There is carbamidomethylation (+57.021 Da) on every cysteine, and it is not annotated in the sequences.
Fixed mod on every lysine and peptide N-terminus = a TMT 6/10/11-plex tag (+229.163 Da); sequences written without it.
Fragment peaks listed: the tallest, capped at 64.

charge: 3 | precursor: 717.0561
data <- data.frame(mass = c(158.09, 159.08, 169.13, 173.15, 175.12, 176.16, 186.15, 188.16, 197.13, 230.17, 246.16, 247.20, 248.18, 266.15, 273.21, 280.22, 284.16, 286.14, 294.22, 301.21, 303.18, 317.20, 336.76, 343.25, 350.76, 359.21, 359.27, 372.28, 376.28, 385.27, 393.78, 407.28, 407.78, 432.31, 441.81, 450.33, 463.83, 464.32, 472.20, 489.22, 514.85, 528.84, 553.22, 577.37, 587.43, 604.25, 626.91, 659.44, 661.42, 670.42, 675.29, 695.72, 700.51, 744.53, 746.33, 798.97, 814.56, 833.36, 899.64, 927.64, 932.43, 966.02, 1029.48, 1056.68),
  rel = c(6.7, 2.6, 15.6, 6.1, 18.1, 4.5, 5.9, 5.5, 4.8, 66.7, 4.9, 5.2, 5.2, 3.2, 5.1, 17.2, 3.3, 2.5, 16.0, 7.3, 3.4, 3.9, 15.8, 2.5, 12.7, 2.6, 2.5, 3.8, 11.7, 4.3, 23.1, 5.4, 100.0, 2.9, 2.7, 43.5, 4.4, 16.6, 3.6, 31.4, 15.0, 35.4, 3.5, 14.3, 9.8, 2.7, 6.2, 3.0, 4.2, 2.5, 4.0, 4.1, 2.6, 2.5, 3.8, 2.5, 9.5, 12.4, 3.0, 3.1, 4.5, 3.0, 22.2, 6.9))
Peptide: KLNIEPVSAADCM(ox)AR (confident, 99%)
Modifications: oxidation on M13
Explained intensity: 67%
Cleavages seen: 11 of 14
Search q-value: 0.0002
Peak assignments:
mz,ion
175.12,y1
246.16,y2
553.22,y4
587.43,b1
294.22,b1^2
700.51,b2
350.76,b2^2
814.56,b3
407.78,b3^2
927.64,b4
464.32,b4^2
1056.68,b5
528.84,b5^2
577.37,b6^2
626.91,b7^2
670.42,b8^2
798.97,b11^2
158.09,y1-NH3
489.22,y4-CH4SO
604.25,y5-CH4SO
675.29,y6-CH4SO
746.33,y7-CH4SO
833.36,y8-CH4SO
932.43,y9-CH4SO
1029.48,y10-CH4SO
661.42,b8-H2O^2
899.64,a4
695.72,precursor-CH4SO^3
159.08,internal SA
169.13,internal PV-CO
197.13,internal PV
266.15,internal PVS-H2O
284.16,internal PVS
230.17,cleaved tag

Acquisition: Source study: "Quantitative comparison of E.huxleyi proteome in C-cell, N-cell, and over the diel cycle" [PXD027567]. Taxonomy: Emiliania huxleyi. Digestion was done with trypsin. MS2 spectra: HCD, acquired on Q Exactive HF.